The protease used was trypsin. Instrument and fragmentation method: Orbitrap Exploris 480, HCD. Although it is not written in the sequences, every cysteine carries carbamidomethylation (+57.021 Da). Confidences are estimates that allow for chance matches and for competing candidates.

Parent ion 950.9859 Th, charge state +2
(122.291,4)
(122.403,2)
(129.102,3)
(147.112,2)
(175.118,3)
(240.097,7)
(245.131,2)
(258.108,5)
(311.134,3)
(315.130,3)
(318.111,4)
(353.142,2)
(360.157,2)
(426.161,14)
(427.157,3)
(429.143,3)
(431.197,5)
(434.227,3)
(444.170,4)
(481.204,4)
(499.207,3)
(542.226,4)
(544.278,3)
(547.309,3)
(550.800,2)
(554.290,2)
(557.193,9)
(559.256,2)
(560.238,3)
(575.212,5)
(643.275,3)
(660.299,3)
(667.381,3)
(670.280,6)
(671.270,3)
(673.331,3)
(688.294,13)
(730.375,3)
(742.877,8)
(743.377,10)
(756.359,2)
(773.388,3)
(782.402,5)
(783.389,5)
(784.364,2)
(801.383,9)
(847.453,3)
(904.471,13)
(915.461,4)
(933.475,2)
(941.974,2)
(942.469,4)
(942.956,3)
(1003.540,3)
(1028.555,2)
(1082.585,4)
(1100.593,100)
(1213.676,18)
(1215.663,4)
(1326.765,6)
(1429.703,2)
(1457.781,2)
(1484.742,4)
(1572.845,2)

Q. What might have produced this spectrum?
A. EQADMLLPVGGGSVIDTAK
Posterior probability: 0.99

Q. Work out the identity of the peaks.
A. 147.112 -> y1; 434.227 -> y4; 547.309 -> y5; 847.453 -> y9; 904.471 -> y10; 1003.540 -> y11; 1100.593 -> y12; 550.800 -> y12++; 1213.676 -> y13; 1326.765 -> y14; 1572.845 -> y16; 258.108 -> b2; 444.170 -> b4; 575.212 -> b5; 688.294 -> b6; 801.383 -> b7; 129.102 -> y1-H2O; 1082.585 -> y12-H2O; 240.097 -> b2-H2O; 311.134 -> b3-H2O; 426.161 -> b4-H2O; 670.280 -> b6-H2O; 671.270 -> b6-NH3; 660.299 -> a6; 773.388 -> a7; 941.974 -> prec-H2O++; 942.469 -> prec-NH3++; 245.131 -> int. ML; 315.130 -> int. QAD; 318.111 -> int. ADM; 360.157 -> int. DML; 431.197 -> int. ADML

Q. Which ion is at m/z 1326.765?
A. m/z 1326.765 corresponds to y14, i.e. the last 14 residues (LLPVGGGSVIDTAK), charge 1+.

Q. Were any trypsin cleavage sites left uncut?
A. Zero.

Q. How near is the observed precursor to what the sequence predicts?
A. A theoretical m/z of 950.9879 puts the error at -2.1 ppm.

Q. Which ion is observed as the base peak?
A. You are looking at y12 at m/z 1100.593, which corresponds to the last 12 residues (PVGGGSVIDTAK), charge 1+.